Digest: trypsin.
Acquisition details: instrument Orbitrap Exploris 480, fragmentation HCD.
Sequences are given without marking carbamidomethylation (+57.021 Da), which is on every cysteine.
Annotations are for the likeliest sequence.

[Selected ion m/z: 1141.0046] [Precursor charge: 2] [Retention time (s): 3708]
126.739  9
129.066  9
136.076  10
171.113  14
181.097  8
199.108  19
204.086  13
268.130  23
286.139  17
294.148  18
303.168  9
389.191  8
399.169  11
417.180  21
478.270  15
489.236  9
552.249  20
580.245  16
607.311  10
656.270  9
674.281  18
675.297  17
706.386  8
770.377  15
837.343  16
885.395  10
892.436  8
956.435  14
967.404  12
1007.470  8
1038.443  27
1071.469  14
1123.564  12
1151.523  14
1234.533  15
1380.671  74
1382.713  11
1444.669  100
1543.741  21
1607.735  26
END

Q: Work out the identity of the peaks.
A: {"y12": 1444.669, "y12-CH4SO": 1380.671, "y13": 1607.735, "internal PTS-H2O": 268.130, "internal PTSM": 417.180, "y13-CH4SO": 1543.741, "internal PT": 199.108, "b7": 674.281, "y2": 294.148, "internal PLYDAD": 675.297, "internal PTS": 286.139, "b8": 837.343, "internal PTSMY": 580.245, "y4": 478.270, "y10": 1234.533, "y6": 770.377, "y8": 956.435, "y9": 1071.469, "internal PT-CO": 171.113, "immonium Y": 136.076, "y7": 885.395, "y5": 607.311, "internal PLYD": 489.236, "b7-H2O": 656.270, "b2": 129.066, "internal PT-H2O": 181.097, "y9-CH4SO": 1007.470, "y8-CH4SO": 892.436}

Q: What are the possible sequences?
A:
1. GAEPTSMYPLYDADYEAIM(+15.99)K (99%)

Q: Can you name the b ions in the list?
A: b2, b7 and b8.

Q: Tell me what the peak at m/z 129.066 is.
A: m/z 129.066 = b2; the first 2 residues (GA), charge 1+.

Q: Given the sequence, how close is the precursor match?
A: Calculated m/z: 1141.0056; error: -0.9 ppm.